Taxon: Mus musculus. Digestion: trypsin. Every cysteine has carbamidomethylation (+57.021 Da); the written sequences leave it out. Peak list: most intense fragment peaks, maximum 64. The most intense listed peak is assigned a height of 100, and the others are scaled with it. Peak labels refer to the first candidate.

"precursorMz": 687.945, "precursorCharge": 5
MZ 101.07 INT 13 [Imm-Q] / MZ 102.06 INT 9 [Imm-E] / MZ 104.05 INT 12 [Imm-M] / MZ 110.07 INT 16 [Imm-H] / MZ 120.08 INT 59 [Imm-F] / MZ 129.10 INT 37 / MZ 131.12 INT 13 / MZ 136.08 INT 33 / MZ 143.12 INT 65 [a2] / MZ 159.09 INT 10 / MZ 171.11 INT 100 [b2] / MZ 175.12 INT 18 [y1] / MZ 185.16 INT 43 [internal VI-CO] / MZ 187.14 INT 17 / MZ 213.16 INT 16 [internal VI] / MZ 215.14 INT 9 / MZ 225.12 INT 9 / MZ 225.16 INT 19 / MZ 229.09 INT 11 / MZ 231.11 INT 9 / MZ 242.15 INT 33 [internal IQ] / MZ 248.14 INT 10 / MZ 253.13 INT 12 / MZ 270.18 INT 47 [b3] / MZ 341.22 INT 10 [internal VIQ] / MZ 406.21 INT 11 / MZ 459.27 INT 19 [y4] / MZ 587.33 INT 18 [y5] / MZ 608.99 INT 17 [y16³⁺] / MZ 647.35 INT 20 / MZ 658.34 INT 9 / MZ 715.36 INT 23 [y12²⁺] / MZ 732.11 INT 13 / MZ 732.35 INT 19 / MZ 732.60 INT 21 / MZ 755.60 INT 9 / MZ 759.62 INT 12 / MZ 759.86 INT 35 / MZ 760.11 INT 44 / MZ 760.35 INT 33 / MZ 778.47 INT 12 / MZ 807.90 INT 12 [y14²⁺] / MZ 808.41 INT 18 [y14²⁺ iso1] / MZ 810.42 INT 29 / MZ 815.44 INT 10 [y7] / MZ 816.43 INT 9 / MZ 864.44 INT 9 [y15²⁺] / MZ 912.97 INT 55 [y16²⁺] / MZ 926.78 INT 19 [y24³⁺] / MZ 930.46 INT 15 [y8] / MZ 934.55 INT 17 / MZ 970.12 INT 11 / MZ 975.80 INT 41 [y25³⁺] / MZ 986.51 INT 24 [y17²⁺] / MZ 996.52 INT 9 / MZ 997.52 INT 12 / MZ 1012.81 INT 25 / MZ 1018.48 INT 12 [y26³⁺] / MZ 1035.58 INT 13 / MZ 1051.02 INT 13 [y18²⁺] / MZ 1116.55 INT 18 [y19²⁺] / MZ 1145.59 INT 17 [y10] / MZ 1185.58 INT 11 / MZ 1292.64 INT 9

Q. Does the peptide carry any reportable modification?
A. No, there is none to report.

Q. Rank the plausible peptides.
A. VAVIQFSEDSKMEFPLNAHFSKDEVQNAVR (confidence 0.99)